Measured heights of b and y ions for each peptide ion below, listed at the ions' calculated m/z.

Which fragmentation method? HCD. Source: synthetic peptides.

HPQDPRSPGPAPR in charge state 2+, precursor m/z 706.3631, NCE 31
934.522:100 y9
467.764:88 y9++
478.204:75 b4
637.834:22 y12++
589.307:16 y11++
235.119:13 b2
1049.549:5 y10
594.336:5 y6
681.368:4 y7
175.119:3 y1
525.278:3 y10++
619.307:2 b12++
341.188:2 y7++

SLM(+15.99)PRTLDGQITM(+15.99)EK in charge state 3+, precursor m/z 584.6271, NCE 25
702.861:100 y12++
776.379:83 y13++
524.238:29 y4
601.313:25 b5
201.123:24 b2
637.323:24 y5
147.113:13 y1
348.159:10 b3
558.279:7 b10++
1115.551:7 b10
822.403:7 y7
937.430:6 y8
576.284:6 y10++
276.155:4 y2
987.493:4 b9
423.191:4 y3
930.471:3 b8
702.360:3 b6
319.165:3 y5++
832.921:2 y14++
654.335:2 y11++
212.099:2 y3++
494.250:2 b9++
465.739:2 b8++
765.381:2 y6
469.218:1 y8++

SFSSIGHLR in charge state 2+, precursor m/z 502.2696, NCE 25
769.432:100 y7
482.283:51 y4
385.219:33 y7++
235.108:31 b2
175.119:20 y1
682.399:12 y6
595.367:11 y5

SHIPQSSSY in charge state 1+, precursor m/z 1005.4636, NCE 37
225.098:100 b2
338.182:33 b3
668.289:23 y6
269.113:8 y2
571.236:4 y5
182.081:4 y1

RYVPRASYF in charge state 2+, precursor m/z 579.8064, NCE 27
1002.504:100 y8
497.267:92 b8++
336.701:54 b5++
740.373:47 y6
419.240:45 b3
329.150:42 y2
166.086:41 y1
839.441:39 y7
372.219:22 b6++
415.735:22 b7++

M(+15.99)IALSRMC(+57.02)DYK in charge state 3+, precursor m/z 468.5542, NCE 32
310.176:100 y2
147.113:51 y1
572.268:37 y9++
536.749:13 y8++
959.407:9 y7
480.207:9 y7++
261.127:9 b2
628.810:8 y10++
332.164:7 b3
425.203:3 y3
585.234:3 y4
716.274:2 y5
1072.491:2 y8

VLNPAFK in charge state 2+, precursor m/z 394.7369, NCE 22
576.314:100 y5
213.160:40 b2
689.398:35 y6
462.271:29 y4
327.203:8 b3
294.181:4 y2
288.661:3 y5++
365.218:3 y3
147.113:2 y1
345.203:2 y6++
642.361:1 b6
231.639:1 y4++

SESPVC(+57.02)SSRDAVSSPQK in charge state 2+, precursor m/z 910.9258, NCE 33
372.224:100 y3
802.888:51 y15++
759.372:44 y14++
1449.627:39 b14
1275.563:27 b12
546.288:27 y5
459.256:23 y4
217.082:17 b2
1362.595:15 b13
1105.458:12 b10
1161.586:10 y11
1321.616:10 y12
661.312:9 y12++
147.113:9 y1
716.394:9 y7
304.114:9 b3
1176.495:8 b11
275.171:6 y2
645.357:5 y6
1074.554:5 y10
1517.738:4 y14
401.167:4 b4
831.421:4 y8
500.235:4 b5
638.285:2 b12++
588.751:2 b11++
867.410:2 y16++
990.431:2 b9
837.873:2 b16++
1674.739:1 b16
987.522:1 y9
660.266:1 b6
773.844:1 b15++

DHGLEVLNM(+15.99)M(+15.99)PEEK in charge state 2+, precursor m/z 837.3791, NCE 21
253.093:100 b2
1421.665:66 y12
651.310:60 b6
910.365:57 y7
502.251:56 y4
1023.449:55 y8
552.241:50 b5
423.199:46 b4
764.394:46 b7
779.866:41 y13++
1251.560:39 y10
1122.517:34 y9
1172.507:32 b10
310.115:22 b3
649.286:18 y5
878.437:16 b8
1025.472:15 b9
276.155:14 y2
147.113:13 y1
1527.645:9 b13
1398.603:9 b12
711.336:9 y12++
1364.644:9 y11